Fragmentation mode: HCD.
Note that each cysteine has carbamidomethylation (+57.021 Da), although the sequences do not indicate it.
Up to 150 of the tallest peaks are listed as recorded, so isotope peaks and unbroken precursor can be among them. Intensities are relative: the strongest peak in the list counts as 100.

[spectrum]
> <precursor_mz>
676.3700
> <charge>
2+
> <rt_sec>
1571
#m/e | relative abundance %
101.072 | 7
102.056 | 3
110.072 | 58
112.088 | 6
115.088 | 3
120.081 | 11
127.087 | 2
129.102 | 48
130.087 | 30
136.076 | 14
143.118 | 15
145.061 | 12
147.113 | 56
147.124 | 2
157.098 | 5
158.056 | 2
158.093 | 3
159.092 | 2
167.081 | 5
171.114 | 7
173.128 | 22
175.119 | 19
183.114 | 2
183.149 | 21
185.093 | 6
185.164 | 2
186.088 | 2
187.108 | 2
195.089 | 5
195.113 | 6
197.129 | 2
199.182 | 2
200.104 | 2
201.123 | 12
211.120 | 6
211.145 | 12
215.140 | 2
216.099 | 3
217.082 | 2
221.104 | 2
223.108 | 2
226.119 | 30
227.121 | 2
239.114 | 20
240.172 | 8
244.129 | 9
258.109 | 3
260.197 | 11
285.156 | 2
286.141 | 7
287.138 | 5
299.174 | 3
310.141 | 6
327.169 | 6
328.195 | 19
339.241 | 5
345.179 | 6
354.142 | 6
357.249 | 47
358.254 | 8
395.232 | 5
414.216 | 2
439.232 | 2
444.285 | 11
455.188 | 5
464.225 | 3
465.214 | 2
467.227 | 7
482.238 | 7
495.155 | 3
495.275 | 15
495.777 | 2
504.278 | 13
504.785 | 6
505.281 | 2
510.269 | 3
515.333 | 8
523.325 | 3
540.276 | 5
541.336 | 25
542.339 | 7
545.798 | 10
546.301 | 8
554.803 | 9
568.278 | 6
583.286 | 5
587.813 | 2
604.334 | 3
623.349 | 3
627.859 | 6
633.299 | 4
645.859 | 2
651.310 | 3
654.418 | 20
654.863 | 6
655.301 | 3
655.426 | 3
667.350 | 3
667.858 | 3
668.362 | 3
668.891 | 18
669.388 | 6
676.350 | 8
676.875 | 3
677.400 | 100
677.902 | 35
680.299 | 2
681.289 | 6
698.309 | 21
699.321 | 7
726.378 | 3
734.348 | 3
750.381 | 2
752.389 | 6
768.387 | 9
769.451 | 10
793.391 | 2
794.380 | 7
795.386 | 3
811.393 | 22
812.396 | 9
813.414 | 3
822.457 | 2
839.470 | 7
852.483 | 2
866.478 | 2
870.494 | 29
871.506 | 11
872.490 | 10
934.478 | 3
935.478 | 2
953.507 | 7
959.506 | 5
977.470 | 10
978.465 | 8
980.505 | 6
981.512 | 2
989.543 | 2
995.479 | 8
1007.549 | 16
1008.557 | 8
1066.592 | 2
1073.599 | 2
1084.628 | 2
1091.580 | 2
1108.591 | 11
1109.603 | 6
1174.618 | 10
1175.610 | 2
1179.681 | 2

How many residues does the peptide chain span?
Peptide length = 12 residues.

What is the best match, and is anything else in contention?
[Carbamyl]-TVTHTDLPSPLK [0.90]

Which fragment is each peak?
110.072 imm. H | 129.102 y1-H2O | 130.087 y1-NH3 | 145.061 b1 | 147.113 y1 | 157.098 PS-CO internal | 167.081 PS-H2O internal | 173.128 VT-CO internal | 183.114 VT-H2O internal | 183.149 LP-CO internal | 185.093 PS internal | 201.123 VT internal | 211.120 TH-CO internal | 211.145 LP internal | 217.082 TD internal | 221.104 TH-H2O internal | 226.119 b2-H2O | 227.121 b2-H2O iso1 | 239.114 TH internal | 244.129 b2 | 260.197 y2 | 327.169 b3-H2O | 339.241 y3-H2O | 345.179 b3 | 354.142 HTD internal | 357.249 y3 | 358.254 y3 iso1 | 395.232 LPSP internal | 439.232 VTHT internal | 444.285 y4 | 455.188 THTD internal | 464.225 b4-H2O | 467.227 HTDL internal | 482.238 b4 | 495.275 y9-H2O²⁺ | 495.777 y9-H2O²⁺ iso1 | 504.278 y9²⁺ | 523.325 y5-H2O | 541.336 y5 | 542.339 y5 iso1 | 545.798 y10-H2O²⁺ | 546.301 y10-H2O²⁺ iso1 | 554.803 y10²⁺ | 583.286 b5 | 604.334 y11²⁺ | 654.418 y6 | 655.426 y6 iso1 | 667.350 p-H2O²⁺ | 680.299 b6-H2O | 698.309 b6 | 769.451 y7 | 793.391 b7-H2O | 811.393 b7 | 812.396 b7 iso1 | 852.483 y8-H2O | 870.494 y8 | 977.470 b9-H2O | 978.465 b9-H2O iso1 | 989.543 y9-H2O | 995.479 b9 | 1007.549 y9 | 1008.557 y9 iso1 | 1091.580 y10-NH3 | 1108.591 y10 | 1109.603 y10 iso1